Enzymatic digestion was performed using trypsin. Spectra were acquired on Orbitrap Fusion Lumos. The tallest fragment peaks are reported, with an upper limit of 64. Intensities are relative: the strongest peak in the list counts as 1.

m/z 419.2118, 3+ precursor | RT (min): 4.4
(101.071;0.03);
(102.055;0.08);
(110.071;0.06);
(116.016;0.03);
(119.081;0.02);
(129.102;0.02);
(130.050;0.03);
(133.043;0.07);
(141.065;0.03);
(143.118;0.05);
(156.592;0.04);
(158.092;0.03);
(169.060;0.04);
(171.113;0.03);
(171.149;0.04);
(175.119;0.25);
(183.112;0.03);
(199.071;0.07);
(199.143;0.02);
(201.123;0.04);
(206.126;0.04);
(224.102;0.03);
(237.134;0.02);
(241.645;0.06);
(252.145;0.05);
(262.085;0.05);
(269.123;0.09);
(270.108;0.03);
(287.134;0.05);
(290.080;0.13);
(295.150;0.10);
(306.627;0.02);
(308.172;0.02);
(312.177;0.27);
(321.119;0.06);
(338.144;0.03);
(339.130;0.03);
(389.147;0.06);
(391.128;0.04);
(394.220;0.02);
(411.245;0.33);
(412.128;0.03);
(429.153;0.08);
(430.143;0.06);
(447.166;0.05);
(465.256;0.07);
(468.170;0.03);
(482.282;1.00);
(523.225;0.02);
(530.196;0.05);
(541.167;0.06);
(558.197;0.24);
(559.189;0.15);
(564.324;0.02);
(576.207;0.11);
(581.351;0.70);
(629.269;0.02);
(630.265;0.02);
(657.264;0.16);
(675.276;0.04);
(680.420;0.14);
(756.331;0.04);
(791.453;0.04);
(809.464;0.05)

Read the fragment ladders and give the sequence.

The precursor m/z of 419.2118 at charge 3+ translates to a neutral mass of 1254.614 Da.

y ladder, read from the C-terminal end, beginning with water plus a proton (19.018):
y1 175.119: +156.101 = R
y2 312.177: +137.058 = H
y3 411.245: +99.068 = V
y4 482.282: +71.037 = A
y5 581.351: +99.069 = V
y6 680.420: +99.069 = V
y7 809.464: +129.044 = E
Beyond the last y ion, up to the whole peptide (MH+): 446.16 = a gap, not read here

b fragments, read from the N-terminus, starting with one proton (1.007):
b ion 287.134: +286.127 = a gap, not read here
b ion 447.166: +160.032 = C(+57.02)
b ion 576.207: +129.041 = E
b ion 675.276: +99.069 = V

These steps get as far as {286.127}C[Carbamidomethyl]EVVAVHR, leaving the gaps open.

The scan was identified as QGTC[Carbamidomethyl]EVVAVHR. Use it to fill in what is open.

286.127: QGT, 286.128 by calculation
The peptide's calculated mass is 1254.614 Da.

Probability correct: 99%
Marked peaks: 101.071 a1+, 102.055 Imm-E, 110.071 Imm-H, 133.043 Imm-C(cam), 143.118 internal-VA-CO, 156.592 y2++, 158.092 a2+, 169.060 b2-NH3+, 171.113 internal-VA, 171.149 internal-VV-CO, 175.119 y1+, 199.143 internal-VV, 206.126 y3++, 237.134 internal-VH, 241.645 y4++, 262.085 internal-TC[Carbamidomethyl], 269.123 b3-H2O+, 270.108 b3-NH3+, 287.134 b3+, 290.080 internal-C[Carbamidomethyl]E, 295.150 y2-NH3+, 308.172 internal-AVH, 312.177 y2+, 389.147 internal-C[Carbamidomethyl]EV, 391.128 internal-TC[Carbamidomethyl]E, 394.220 y3-NH3+, 411.245 y3+, 429.153 b4-H2O+, 430.143 b4-NH3+, 447.166 b4+, 465.256 y4-NH3+, 482.282 y4+, 558.197 b5-H2O+, 564.324 y5-NH3+, 576.207 b5+, 581.351 y5+, 657.264 b6-H2O+, 675.276 b6+, 680.420 y6+, 756.331 b7-H2O+, 791.453 y7-H2O+, 809.464 y7+